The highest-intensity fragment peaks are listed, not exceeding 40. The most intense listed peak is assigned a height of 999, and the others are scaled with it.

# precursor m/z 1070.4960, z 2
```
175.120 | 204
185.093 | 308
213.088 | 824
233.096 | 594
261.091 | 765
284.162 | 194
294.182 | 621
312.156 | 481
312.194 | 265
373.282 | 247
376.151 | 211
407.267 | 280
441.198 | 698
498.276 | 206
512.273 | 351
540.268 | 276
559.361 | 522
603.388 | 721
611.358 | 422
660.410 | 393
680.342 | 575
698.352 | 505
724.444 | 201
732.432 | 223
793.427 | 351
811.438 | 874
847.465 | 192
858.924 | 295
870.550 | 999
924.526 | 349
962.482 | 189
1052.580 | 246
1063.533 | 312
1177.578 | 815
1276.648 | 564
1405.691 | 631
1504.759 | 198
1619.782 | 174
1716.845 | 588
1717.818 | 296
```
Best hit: EMYPDVEVNTDDEPVLFK [99%]
Modified residues: none
Molecular formula: C95H142N20O34S
Monoisotopic mass: 2138.9718 Da
Precursor error: +2.6 ppm
Precursor neutral mass: 2138.977 Da
Order not fixed by the main ion series: E1-M2, P14-V15, F17-K18
Explained peaks:
ion	m/z
int PD	213.088
y10	1177.578
b2	261.091
y5	603.388
int PDVE	441.198
y12	1405.691
y2	294.182
a2	233.096
y15	1716.845
y11	1276.648
int PDV	312.156
y9	1063.533
int PD-CO	185.093
y15++	858.924
y3	407.267
int PDVEV	540.268
y6	732.432
int YPD	376.151
y13	1504.759
y7	847.465
y8	962.482
y14	1619.782

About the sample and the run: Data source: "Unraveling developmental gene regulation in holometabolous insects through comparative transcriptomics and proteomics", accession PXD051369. Source organism: Bombyx mori. The sample: material: whole animal; time: pupa, day 3 post-pupation; stage: pupa. Digestion protease: trypsin. Spectra were acquired by HCD fragmentation; the instrument was Orbitrap Exploris 480.